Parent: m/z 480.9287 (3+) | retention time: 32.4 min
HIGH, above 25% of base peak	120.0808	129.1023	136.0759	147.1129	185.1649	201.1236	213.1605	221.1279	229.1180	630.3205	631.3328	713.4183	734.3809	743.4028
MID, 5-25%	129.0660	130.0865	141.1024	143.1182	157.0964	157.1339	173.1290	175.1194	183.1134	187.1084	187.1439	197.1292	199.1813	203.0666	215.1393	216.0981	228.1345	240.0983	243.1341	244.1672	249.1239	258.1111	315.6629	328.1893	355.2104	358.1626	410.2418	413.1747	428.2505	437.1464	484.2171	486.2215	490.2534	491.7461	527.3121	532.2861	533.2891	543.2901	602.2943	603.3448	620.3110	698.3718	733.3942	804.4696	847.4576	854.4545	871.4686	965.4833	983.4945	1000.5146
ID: LVDIEQISSTHAK - firm
Mods: none | Elemental formula: C62H105N17O22 | Mass error: +1.6 ppm | Stretches of unproven order: L1-V2, S9-T10, H11-A12
Annotation:
185.1649,a2
201.1236,y2-NH3
630.3205,y6
129.1023,y1-H2O
743.4028,y7
147.1129,y1
213.1605,b2
328.1893,b3
1000.5146,y9
543.2901,y5
130.0865,y1-NH3
871.4686,y8
355.2104,y3
358.1626,internal DIE
491.7461,y9-H2O++
486.2215,internal DIEQ
315.6629,y6++
698.3718,b6
983.4945,y9-NH3

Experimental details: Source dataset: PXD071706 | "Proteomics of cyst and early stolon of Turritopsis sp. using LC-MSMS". Experimental condition: organism: Turritopsis sp; material: early stolon; treatment: mechanical injury. The peptides come from proteins digested with trypsin. Instrument and fragmentation method: LTQ Orbitrap, HCD.